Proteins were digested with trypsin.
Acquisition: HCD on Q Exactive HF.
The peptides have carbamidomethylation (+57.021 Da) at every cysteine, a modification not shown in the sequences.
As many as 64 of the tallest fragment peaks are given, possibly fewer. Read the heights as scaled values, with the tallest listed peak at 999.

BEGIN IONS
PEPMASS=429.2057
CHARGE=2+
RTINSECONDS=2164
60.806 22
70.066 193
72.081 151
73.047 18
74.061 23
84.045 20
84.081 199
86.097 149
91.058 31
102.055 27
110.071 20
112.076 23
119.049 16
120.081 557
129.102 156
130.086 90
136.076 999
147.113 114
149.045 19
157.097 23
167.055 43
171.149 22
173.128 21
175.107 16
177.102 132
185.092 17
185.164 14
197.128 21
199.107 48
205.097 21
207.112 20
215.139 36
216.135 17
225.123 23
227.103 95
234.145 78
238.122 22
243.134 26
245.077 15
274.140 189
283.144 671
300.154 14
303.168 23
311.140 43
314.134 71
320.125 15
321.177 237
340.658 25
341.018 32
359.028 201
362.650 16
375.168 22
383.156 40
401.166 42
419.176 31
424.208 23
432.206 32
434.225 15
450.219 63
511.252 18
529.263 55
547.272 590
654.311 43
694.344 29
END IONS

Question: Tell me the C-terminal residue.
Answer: Lysine, K.

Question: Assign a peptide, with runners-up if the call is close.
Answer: YFPESSK (99%)

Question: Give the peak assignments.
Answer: y1 = 147.113 | y2 = 234.145 | y3 = 321.177 | y4 = 450.219 | y5 = 547.272 | y5++ = 274.140 | y6 = 694.344 | b2 = 311.140 | y1-H2O = 129.102 | y1-NH3 = 130.086 | y2-H2O = 216.135 | y3-H2O = 303.168 | y4-H2O = 432.206 | y5-H2O = 529.263 | a2 = 283.144 | int(PE-CO) = 199.107 | int(PE) = 227.103 | int(PES) = 314.134 | int(PESS) = 401.166 | imm P = 70.066 | imm E-H2O = 84.045 | imm K-NH3 = 84.081 | imm E = 102.055 | imm F = 120.081 | imm Y = 136.076

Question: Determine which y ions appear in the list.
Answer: y1, y2, y3, y4, y5 and y6.

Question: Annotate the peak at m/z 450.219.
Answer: That's y4 at m/z 450.219, in other words the last 4 residues (ESSK), charge 1+.

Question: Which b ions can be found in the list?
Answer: b2.

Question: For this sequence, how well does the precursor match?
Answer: Calc. m/z 429.2056, error +0.2 ppm.